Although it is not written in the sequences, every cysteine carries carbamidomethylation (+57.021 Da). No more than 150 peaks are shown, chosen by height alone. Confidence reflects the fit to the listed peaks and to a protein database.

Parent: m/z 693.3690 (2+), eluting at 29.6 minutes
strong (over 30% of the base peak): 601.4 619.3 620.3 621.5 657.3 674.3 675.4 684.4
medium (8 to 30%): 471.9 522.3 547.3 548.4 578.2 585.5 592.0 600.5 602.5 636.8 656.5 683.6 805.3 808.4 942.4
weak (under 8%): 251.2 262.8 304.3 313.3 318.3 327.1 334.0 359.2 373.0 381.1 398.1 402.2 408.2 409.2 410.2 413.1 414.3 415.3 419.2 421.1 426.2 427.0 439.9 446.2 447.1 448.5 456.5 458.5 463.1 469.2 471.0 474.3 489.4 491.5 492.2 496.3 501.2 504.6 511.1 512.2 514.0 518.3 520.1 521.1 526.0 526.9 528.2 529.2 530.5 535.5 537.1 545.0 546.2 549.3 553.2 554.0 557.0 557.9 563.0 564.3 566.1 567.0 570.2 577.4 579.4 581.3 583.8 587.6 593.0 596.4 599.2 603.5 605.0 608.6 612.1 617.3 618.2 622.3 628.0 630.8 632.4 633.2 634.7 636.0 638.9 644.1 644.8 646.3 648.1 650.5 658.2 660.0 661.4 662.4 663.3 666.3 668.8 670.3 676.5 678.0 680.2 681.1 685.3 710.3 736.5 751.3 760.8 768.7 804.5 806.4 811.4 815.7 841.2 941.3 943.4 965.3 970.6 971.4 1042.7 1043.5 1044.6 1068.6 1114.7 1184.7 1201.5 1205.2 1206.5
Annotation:
415.3,y3
578.2,y4
805.3,y6
942.4,y7
471.9,y7²⁺
522.3,y8²⁺
1201.5,y10
601.4,y10²⁺
636.8,y11²⁺
581.3,b6
808.4,b8
327.1,y2-NH3
398.1,y3-NH3
674.3,y5-NH3
684.4,p-H2O²⁺
579.4,y4+i
806.4,y6+i
Peptide call: IASATHNIYAYR[Label:13C(6)]
Chance of being right: 99%
Modified residues: a heavy SILAC label on R12; Share of listed intensity explained: 28%; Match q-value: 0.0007; From protein: Protein IMPACT (Impact, O55091)

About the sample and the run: Sampled organism(s): Mus musculus. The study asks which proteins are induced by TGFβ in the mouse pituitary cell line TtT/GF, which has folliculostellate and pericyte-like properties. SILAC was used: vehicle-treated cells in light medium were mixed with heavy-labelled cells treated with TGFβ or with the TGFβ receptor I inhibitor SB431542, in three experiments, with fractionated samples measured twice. Experimental condition: strain: TtT/GF; material: cultured cells; silac mix: vehicle (light) and SB431542 TGFβ receptor I inhibitor (heavy); fraction: fraction 22. Protease: trypsin. The spectra were recorded on LTQ Orbitrap. Fragment tolerance: 0.5 m/z.